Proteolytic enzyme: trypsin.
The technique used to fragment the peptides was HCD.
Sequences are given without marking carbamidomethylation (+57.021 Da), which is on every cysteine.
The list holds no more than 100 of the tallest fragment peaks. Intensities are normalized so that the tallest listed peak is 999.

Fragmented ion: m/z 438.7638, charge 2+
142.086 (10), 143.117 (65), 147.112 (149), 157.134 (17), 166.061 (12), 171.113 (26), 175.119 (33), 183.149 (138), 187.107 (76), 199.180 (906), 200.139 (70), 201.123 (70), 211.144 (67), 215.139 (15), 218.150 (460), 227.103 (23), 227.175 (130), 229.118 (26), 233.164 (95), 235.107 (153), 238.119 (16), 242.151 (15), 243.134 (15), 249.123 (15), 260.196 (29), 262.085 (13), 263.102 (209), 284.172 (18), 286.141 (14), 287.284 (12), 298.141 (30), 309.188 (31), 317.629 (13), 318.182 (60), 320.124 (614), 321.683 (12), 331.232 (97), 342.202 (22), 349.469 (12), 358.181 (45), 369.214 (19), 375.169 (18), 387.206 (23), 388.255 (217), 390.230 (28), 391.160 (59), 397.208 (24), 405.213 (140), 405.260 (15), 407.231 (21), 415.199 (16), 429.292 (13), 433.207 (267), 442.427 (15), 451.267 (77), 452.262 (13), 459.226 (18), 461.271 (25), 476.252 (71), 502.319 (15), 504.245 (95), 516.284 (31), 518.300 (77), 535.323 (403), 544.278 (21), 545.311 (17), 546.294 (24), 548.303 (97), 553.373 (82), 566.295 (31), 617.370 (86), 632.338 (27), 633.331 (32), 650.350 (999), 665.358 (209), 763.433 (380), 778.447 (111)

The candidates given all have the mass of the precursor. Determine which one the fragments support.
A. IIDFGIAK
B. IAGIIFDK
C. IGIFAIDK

Candidate A: IIDFGIAK.

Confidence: 99%
Peak annotations: 143.117 -> internal-GI-CO, 147.112 -> y1, 171.113 -> internal-GI, 199.180 -> a2, 200.139 -> y2-H2O, 201.123 -> y2-NH3, 218.150 -> y2, 227.175 -> b2, 229.118 -> internal-ID, 235.107 -> internal-DF-CO, 242.151 -> internal-GIA, 263.102 -> internal-DF, 318.182 -> internal-FGI, 320.124 -> internal-DFG, 331.232 -> y3, 342.202 -> b3, 388.255 -> y4, 433.207 -> internal-IDFG, 518.300 -> y5-NH3, 535.323 -> y5, 546.294 -> b5, 632.338 -> y6-H2O, 650.350 -> y6, 763.433 -> y7